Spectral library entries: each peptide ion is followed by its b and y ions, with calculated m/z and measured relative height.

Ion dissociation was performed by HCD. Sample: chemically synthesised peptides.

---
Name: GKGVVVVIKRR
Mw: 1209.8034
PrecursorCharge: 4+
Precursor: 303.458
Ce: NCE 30
ions:
  - [175.119, 61, "y1"]
  - [186.124, 12, "b2"]
  - [230.161, 4, "y3²⁺"]
  - [243.145, 6, "b3"]
  - [286.703, 34, "y4²⁺"]
  - [331.220, 3, "y2"]
  - [336.237, 100, "y5²⁺"]
  - [342.214, 26, "b4"]
  - [385.772, 76, "y6²⁺"]
  - [435.306, 9, "y7²⁺"]
  - [441.282, 14, "b5"]
  - [459.315, 8, "y3"]
  - [540.350, 2, "b6"]
  - [572.399, 6, "y4"]
  - [671.468, 2, "y5"]

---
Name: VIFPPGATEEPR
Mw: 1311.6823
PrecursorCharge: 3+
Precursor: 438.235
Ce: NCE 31
ions:
  - [175.119, 43, "y1"]
  - [213.160, 45, "b2"]
  - [272.172, 100, "y2"]
  - [401.214, 11, "y3"]
  - [428.712, 7, "y8²⁺"]
  - [477.238, 23, "y9²⁺"]
  - [530.257, 9, "y4"]
  - [631.305, 7, "y5"]
  - [702.342, 2, "y6"]
  - [759.363, 9, "y7"]
  - [856.416, 39, "y8"]

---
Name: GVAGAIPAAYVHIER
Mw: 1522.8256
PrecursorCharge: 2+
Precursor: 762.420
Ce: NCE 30
ions:
  - [157.097, 2, "b2"]
  - [175.119, 2, "y1"]
  - [228.134, 1, "b3"]
  - [285.156, 3, "b4"]
  - [304.162, 1, "y2"]
  - [356.193, 20, "b5"]
  - [417.246, 1, "y3"]
  - [469.277, 5, "b6"]
  - [528.285, 14, "y9²⁺"]
  - [554.305, 3, "y4"]
  - [584.827, 3, "y10²⁺"]
  - [653.373, 2, "y5"]
  - [816.436, 3, "y6"]
  - [887.473, 3, "y7"]
  - [958.510, 3, "y8"]
  - [1055.563, 100, "y9"]
  - [1168.647, 6, "y10"]
  - [1239.684, 2, "y11"]
  - [1296.706, 3, "y12"]
  - [1367.743, 1, "y13"]

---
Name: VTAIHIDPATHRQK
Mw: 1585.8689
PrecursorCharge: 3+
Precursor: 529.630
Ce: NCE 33
ions:
  - [138.089, 3, "y2²⁺"]
  - [147.113, 30, "y1"]
  - [201.123, 18, "b2"]
  - [272.160, 8, "b3"]
  - [275.171, 2, "y2"]
  - [284.669, 5, "y4²⁺"]
  - [335.193, 8, "y5²⁺"]
  - [370.712, 5, "y6²⁺"]
  - [419.238, 100, "y7²⁺"]
  - [424.237, 5, "b8²⁺"]
  - [431.272, 8, "y3"]
  - [476.752, 8, "y8²⁺"]
  - [522.303, 10, "b5"]
  - [568.331, 17, "y4"]
  - [601.823, 62, "y10²⁺"]
  - [635.388, 3, "b6"]
  - [656.860, 3, "b12²⁺"]
  - [658.365, 15, "y11²⁺"]
  - [669.379, 20, "y5"]
  - [693.884, 28, "y12²⁺"]
  - [720.889, 3, "b13²⁺"]
  - [740.416, 7, "y6"]
  - [744.408, 25, "y13²⁺"]
  - [750.414, 22, "b7"]
  - [837.469, 52, "y7"]
  - [952.496, 18, "y8"]
  - [1065.580, 10, "y9"]
  - [1202.639, 2, "y10"]

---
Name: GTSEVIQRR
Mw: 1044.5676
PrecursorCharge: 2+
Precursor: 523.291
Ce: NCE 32
ions:
  - [159.076, 28, "b2"]
  - [175.119, 100, "y1"]
  - [331.220, 10, "y2"]
  - [336.219, 57, "y5²⁺"]
  - [375.151, 33, "b4"]
  - [400.741, 8, "y6²⁺"]
  - [444.257, 34, "y7²⁺"]
  - [459.279, 7, "y3"]
  - [474.219, 18, "b5"]
  - [494.780, 18, "y8²⁺"]
  - [572.363, 13, "y4"]
  - [671.431, 11, "y5"]
  - [800.474, 8, "y6"]
  - [871.463, 58, "b8"]
  - [887.506, 13, "y7"]

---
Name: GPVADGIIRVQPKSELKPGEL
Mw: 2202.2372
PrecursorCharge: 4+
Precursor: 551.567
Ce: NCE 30
ions:
  - [132.102, 4, "y1"]
  - [155.081, 48, "b2"]
  - [254.150, 12, "b3"]
  - [325.187, 2, "b4"]
  - [415.219, 14, "y4"]
  - [543.314, 3, "y5"]
  - [549.314, 8, "y10²⁺"]
  - [588.684, 22, "y16³⁺"]
  - [613.343, 5, "y11²⁺"]
  - [627.026, 25, "y17³⁺"]
  - [650.705, 100, "y18³⁺"]
  - [656.398, 3, "y6"]
  - [683.728, 66, "y19³⁺"]
  - [716.079, 1, "y20³⁺"]
  - [740.928, 2, "y13²⁺"]
  - [785.440, 2, "y7"]
  - [797.470, 5, "y14²⁺"]
  - [872.472, 10, "y8"]
  - [882.523, 5, "y16²⁺"]
  - [940.036, 7, "y17²⁺"]
  - [975.555, 3, "y18²⁺"]
  - [1097.620, 2, "y10"]

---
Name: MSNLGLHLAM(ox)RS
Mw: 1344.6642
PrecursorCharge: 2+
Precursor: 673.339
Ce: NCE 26
ions:
  - [219.080, 7, "b2"]
  - [262.151, 10, "y2"]
  - [333.123, 59, "b3"]
  - [365.687, 11, "y6²⁺"]
  - [409.186, 16, "y3"]
  - [422.229, 6, "y7²⁺"]
  - [446.207, 21, "b4"]
  - [450.740, 16, "y8²⁺"]
  - [480.223, 54, "y4"]
  - [503.228, 10, "b5"]
  - [507.282, 36, "y9²⁺"]
  - [564.303, 64, "y10²⁺"]
  - [593.308, 46, "y5"]
  - [607.819, 53, "y11²⁺"]
  - [616.312, 15, "b6"]
  - [620.818, 38, "b11²⁺"]
  - [730.366, 97, "y6"]
  - [753.371, 35, "b7"]
  - [843.451, 22, "y7"]
  - [866.455, 29, "b8"]
  - [900.472, 100, "y8"]
  - [937.492, 6, "b9"]
  - [1013.556, 10, "y9"]
  - [1084.528, 6, "b10"]

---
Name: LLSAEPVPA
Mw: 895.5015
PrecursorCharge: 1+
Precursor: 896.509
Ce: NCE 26
ions:
  - [187.108, 100, "y2"]
  - [227.175, 5, "b2"]
  - [286.176, 2, "y3"]
  - [314.207, 5, "b3"]
  - [383.229, 49, "y4"]
  - [385.245, 5, "b4"]
  - [512.271, 6, "y5"]
  - [514.287, 43, "b5"]
  - [611.340, 21, "b6"]
  - [670.341, 2, "y7"]
  - [710.408, 74, "b7"]
  - [807.461, 2, "b8"]

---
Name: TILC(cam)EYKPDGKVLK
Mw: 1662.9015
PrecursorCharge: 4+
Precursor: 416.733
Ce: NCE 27
ions:
  - [147.113, 10, "y1"]
  - [215.139, 17, "b2"]
  - [260.197, 8, "y2"]
  - [272.694, 24, "y5²⁺"]
  - [349.878, 1, "y9³⁺"]
  - [359.265, 7, "y3"]
  - [378.734, 10, "y7²⁺"]
  - [442.782, 5, "y8²⁺"]
  - [446.236, 14, "y11³⁺"]
  - [483.931, 39, "y12³⁺"]
  - [521.625, 2, "y13³⁺"]
  - [524.313, 9, "y9²⁺"]
  - [544.382, 6, "y5"]
  - [588.835, 33, "y10²⁺"]
  - [659.409, 3, "y6"]
  - [668.850, 100, "y11²⁺"]
  - [725.392, 11, "y12²⁺"]
  - [756.461, 31, "y7"]
  - [884.556, 2, "y8"]
  - [1047.620, 3, "y9"]

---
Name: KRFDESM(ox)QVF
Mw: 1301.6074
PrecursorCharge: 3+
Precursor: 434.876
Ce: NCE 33
ions:
  - [166.086, 100, "y1"]
  - [265.155, 3, "y2"]
  - [274.153, 3, "b4²⁺"]
  - [285.203, 3, "b2"]
  - [382.190, 14, "b6²⁺"]
  - [455.708, 15, "b7²⁺"]
  - [519.737, 9, "b8²⁺"]
  - [547.299, 16, "b4"]
  - [676.341, 16, "b5"]
  - [763.373, 13, "b6"]
  - [910.409, 15, "b7"]
  - [1038.467, 4, "b8"]

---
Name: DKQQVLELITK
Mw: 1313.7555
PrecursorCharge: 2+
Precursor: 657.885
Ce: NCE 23
ions:
  - [147.113, 17, "y1"]
  - [244.129, 74, "b2"]
  - [248.160, 64, "y2"]
  - [361.245, 23, "y3"]
  - [372.188, 38, "b3"]
  - [474.329, 34, "y4"]
  - [500.246, 21, "b4"]
  - [534.308, 2, "b9²⁺"]
  - [536.324, 25, "y9²⁺"]
  - [584.832, 6, "b10²⁺"]
  - [599.315, 42, "b5"]
  - [600.372, 92, "y10²⁺"]
  - [603.371, 34, "y5"]
  - [712.399, 19, "b6"]
  - [716.455, 81, "y6"]
  - [815.524, 51, "y7"]
  - [841.441, 23, "b7"]
  - [943.582, 75, "y8"]
  - [954.525, 19, "b8"]
  - [1067.609, 42, "b9"]
  - [1071.641, 100, "y9"]
  - [1168.657, 11, "b10"]